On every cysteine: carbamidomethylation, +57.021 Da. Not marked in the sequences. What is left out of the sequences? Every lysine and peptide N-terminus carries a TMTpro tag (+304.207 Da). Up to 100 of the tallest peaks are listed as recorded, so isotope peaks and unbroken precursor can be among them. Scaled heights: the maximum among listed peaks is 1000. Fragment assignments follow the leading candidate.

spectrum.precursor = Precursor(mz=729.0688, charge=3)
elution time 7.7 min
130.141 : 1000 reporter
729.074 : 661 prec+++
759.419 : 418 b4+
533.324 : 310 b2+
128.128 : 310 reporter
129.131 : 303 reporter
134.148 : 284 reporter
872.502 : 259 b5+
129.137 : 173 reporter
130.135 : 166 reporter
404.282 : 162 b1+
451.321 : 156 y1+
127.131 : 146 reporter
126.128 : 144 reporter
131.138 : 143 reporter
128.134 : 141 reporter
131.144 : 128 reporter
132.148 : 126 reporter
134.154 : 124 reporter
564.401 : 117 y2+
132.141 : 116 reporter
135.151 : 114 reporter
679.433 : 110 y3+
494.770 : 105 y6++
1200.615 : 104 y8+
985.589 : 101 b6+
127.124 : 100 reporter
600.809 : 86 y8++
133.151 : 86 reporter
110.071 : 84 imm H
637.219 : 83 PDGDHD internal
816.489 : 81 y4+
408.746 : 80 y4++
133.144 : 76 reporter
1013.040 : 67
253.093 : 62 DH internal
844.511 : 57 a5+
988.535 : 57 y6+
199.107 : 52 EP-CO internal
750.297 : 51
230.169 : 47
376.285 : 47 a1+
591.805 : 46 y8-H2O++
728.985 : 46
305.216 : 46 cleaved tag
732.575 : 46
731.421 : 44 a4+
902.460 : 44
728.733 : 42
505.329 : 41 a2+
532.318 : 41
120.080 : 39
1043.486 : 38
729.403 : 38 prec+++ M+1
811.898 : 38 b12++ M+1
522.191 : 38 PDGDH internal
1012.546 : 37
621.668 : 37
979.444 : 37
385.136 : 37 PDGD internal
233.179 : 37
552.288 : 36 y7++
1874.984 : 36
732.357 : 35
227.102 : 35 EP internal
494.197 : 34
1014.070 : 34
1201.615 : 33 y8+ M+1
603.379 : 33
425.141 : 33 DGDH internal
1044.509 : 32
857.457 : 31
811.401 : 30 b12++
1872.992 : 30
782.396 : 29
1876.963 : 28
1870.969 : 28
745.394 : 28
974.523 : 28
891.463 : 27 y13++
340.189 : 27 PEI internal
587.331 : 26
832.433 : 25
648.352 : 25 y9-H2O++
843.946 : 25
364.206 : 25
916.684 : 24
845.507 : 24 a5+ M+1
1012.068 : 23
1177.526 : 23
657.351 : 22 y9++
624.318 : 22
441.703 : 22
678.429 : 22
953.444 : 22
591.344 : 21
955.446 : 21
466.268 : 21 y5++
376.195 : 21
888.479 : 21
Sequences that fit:
#1 VEPEILPDGDHDLK: 99%
PTMs: only the fixed ones
Explained intensity: 85%
Neutral mass: 2184.185 Da
Termini: one end was not made by the enzyme
Stretches of unproven order: P3-E4

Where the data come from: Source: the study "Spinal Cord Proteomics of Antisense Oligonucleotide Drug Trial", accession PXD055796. Organism(s): Homo sapiens. Conditions of this sample: run type: fraction series; material: spinal cord tissue; extract: high-pH reversed-phase peptide fraction; fraction: 54. Proteins were digested with trypsin. Acquisition: HCD on Orbitrap Astral.